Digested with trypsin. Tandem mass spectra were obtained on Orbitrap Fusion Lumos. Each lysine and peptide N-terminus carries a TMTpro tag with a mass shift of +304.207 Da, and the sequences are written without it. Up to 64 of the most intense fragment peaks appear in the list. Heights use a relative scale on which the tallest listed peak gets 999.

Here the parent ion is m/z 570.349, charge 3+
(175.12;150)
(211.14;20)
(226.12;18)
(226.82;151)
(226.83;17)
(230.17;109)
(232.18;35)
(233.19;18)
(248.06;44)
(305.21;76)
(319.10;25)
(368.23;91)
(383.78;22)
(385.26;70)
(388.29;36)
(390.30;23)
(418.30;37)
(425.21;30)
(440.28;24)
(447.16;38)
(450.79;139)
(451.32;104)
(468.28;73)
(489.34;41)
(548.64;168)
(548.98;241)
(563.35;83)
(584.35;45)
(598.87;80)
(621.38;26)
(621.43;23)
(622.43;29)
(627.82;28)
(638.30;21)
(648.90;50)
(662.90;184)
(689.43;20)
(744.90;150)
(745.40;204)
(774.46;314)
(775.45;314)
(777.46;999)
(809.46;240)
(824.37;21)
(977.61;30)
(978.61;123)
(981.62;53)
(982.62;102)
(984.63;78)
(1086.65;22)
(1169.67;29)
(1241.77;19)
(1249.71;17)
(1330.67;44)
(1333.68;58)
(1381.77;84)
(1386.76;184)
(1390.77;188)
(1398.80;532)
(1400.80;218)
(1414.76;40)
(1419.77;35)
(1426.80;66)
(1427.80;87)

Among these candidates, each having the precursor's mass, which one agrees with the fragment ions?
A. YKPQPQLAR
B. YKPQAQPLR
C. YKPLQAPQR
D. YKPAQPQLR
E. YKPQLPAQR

The answer is B. How many b and y ions does each candidate match? 8 for A, 11 for B, 6 for C, 7 for D and 8 for E.

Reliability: secure
Explained peaks: [(175.12, "y1"), (305.21, "cleaved tag"), (368.23, "y3-17"), (385.26, "y3"), (440.28, "a1"), (450.79, "b2(2+)"), (468.28, "b1"), (563.35, "b4(2+)"), (584.35, "y5"), (598.87, "b5(2+)"), (621.38, "y8(2+)"), (662.90, "b6(2+)"), (809.46, "y7"), (1241.77, "y8")]